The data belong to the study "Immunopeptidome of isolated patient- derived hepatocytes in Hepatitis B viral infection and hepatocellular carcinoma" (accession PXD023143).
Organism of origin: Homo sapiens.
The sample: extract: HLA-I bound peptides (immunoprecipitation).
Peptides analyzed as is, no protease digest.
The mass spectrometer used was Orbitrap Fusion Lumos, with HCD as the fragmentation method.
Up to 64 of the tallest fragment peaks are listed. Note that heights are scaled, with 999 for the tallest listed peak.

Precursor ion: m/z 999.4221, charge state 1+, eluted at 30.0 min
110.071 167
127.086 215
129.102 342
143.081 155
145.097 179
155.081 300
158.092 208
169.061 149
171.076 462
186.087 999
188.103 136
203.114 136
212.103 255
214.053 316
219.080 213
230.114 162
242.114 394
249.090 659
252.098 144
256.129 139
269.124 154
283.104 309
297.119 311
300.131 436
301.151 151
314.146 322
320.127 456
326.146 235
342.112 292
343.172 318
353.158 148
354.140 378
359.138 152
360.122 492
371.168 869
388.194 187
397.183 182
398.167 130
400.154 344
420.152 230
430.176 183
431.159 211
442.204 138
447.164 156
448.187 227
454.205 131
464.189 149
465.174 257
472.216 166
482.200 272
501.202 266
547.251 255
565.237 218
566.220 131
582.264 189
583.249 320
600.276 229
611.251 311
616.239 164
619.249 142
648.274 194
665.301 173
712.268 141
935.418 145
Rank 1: GQNAQTM[Oxidation]AY
Conf.: very strong, 99%
Other candidates: none close
Mods: oxidation on M7
Elemental formula: C40H62N12O16S
Calculated monoisotopic mass: 998.4127 Da
Matched intensity: 41%
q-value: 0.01
Protein's organism: Homo sapiens
Order not shown by the fragments: G1-Q2, M7-Y9
Peak assignments: 186.087 (b2); 371.168 (b4); 320.127 (int TM[Oxidation]A); 300.131 (b3); 354.140 (b4-NH3); 400.154 (y3); 314.146 (int QNA); 583.249 (b6-NH3); 343.172 (a4); 611.251 (y5-H2O); 482.200 (b5-NH3); 501.202 (y4); 600.276 (b6); 448.187 (int AQTM[Oxidation]); 158.092 (a2); 582.264 (b6-H2O); 301.151 (int AQT); 353.158 (b4-H2O); 935.418 (precursor-CH4SO); 442.204 (int QNAQ)